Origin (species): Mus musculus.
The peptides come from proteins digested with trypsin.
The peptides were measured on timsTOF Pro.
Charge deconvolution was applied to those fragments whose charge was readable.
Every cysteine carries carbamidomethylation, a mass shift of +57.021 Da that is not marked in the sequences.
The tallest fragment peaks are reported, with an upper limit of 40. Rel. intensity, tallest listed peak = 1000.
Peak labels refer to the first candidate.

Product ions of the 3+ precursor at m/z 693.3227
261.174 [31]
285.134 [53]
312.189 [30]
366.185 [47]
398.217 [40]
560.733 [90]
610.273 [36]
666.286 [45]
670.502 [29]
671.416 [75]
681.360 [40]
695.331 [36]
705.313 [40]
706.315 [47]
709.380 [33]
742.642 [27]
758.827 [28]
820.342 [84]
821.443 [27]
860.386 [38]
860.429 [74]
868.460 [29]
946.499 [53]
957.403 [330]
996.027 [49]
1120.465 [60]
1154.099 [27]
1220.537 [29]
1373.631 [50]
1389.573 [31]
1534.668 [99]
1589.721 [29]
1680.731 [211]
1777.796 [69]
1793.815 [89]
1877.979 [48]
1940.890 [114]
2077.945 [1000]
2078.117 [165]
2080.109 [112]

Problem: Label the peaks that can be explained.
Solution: 705.313 is y6, 820.342 is y7 +D, 957.403 is y8 +H, 1120.465 is y9 +Y, 560.733 is y9(2+), 610.273 is y10(2+) +V, 1680.731 is y13 +FWQ, 1793.815 is y14 +I, 1940.890 is y15 +F, 285.134 is b2 +HF, 398.217 is b3 +I, 366.185 is b5(2+) +FW, 1373.631 is b10, 1589.721 is b12 +SE, 758.827 is y12-NH3(2+), 2077.945 is p

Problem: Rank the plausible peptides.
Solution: HFIFWQVYHDSEEGQR
Confidence: 99%

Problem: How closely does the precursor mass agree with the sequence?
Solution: The theoretical m/z is 693.3220, which gives an error of +1.0 ppm.

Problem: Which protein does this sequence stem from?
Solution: UBX domain-containing protein 7 (Ubxn7, Q6P5G6), residues 178 to 193.

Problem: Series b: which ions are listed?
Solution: b2, b3, b5, b10 and b12.